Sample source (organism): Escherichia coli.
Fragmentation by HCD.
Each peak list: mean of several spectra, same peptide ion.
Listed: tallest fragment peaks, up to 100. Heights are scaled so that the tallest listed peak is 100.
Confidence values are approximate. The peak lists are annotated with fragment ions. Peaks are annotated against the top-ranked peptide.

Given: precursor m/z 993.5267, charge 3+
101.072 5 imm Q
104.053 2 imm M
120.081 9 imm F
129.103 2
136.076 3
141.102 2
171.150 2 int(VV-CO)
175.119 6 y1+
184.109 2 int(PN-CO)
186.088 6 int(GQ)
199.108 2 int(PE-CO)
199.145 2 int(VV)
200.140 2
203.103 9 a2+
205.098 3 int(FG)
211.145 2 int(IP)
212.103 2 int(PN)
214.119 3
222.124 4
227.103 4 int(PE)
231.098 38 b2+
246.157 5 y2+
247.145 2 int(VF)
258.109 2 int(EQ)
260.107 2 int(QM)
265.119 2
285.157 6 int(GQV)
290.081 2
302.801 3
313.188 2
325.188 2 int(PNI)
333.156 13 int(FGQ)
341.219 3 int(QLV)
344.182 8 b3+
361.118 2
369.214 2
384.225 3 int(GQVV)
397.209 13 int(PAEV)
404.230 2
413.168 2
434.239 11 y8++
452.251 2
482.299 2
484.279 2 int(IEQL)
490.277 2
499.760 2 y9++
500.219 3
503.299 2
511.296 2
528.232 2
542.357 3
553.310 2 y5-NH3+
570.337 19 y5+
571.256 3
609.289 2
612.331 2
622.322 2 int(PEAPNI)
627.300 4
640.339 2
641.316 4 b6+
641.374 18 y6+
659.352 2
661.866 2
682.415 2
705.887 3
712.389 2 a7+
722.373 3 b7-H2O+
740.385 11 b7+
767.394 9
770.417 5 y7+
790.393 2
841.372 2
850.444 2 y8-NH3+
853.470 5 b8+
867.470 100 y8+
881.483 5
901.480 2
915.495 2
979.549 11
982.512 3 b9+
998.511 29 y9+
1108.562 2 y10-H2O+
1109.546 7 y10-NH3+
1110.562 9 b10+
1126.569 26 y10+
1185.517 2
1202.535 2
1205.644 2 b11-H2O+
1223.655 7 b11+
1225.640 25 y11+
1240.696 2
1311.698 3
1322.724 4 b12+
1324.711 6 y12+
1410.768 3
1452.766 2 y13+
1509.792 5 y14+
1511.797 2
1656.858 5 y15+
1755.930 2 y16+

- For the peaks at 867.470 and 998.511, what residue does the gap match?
  The match is methionine (M): gap 131.041, residue mass 131.040.

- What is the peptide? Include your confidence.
  TEIPAEVIEQLVFGQVVQMPEAPNIAR
How sure: confident

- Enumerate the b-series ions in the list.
  b2, b3, b6, b7, b8, b9, b10, b11 and b12.

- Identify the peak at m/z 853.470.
  m/z 853.470, ion b8+, the first 8 residues (TEIPAEVI), charge 1+.

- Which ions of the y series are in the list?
  y1, y2, y5, y6, y7, y8, y9, y10, y11, y12, y13, y14, y15 and y16.

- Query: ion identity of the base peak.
  The ion y8+ accounts for m/z 867.470: the last 8 residues (PEAPNIAR), charge 1+.